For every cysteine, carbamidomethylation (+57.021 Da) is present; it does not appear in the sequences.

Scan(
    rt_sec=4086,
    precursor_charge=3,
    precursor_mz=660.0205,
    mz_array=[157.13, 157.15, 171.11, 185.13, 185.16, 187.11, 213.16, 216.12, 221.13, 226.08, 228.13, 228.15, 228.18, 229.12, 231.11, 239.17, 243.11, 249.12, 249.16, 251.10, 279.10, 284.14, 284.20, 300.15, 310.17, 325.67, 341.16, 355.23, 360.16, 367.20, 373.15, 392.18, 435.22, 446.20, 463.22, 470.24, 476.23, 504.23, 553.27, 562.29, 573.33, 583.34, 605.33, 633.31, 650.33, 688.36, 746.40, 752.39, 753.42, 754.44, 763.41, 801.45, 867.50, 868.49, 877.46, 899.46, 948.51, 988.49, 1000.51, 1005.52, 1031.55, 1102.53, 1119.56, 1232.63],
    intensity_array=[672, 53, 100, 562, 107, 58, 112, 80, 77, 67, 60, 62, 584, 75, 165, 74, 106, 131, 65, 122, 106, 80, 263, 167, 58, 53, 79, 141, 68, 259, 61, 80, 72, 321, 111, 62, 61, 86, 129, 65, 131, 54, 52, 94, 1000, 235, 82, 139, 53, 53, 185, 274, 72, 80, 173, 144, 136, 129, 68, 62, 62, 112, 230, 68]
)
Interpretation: ALVAIDYINQNLPWGYK
Estimated probability: 99%
Other candidates: none
Modifications: none
Molecular formula: C94H140N22O25
Error: +1.9 ppm
Explained intensity: 60%
Bond coverage: 13 of 16
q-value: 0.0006
Protein match: Alpha-2-HS-glycoprotein (AHSG, P02765)
Location: 41-57
Precursor neutral mass: 1977.040 Da
Order taken from the database: A1-L2, I5-D6, Y16-K17
Fragment annotation: 310.17 (y2) | 367.20 (y3) | 553.27 (y4) | 650.33 (y5) | 325.67 (y5++) | 763.41 (y6) | 877.46 (y7) | 1005.52 (y8) | 1119.56 (y9) | 1232.63 (y10) | 185.13 (b2) | 284.20 (b3) | 355.23 (b4) | 583.34 (b6) | 746.40 (b7) | 633.31 (y5-NH3) | 988.49 (y8-NH3) | 1102.53 (y9-NH3) | 157.13 (a2) | 171.11 (internal VA) | 185.16 (internal LV-CO) | 213.16 (internal LV) | 228.13 (internal IN) | 229.12 (internal ID) | 243.11 (internal NQ) | 251.10 (internal DY-CO) | 279.10 (internal DY) | 284.14 (internal PW) | 300.15 (internal AID) | 341.16 (internal PWG) | 392.18 (internal IDY) | 463.22 (internal AIDY)

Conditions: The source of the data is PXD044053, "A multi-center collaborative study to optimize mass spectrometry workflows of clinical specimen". Sample organism: Homo sapiens. Digestion enzyme: trypsin. Fragmentation used: HCD.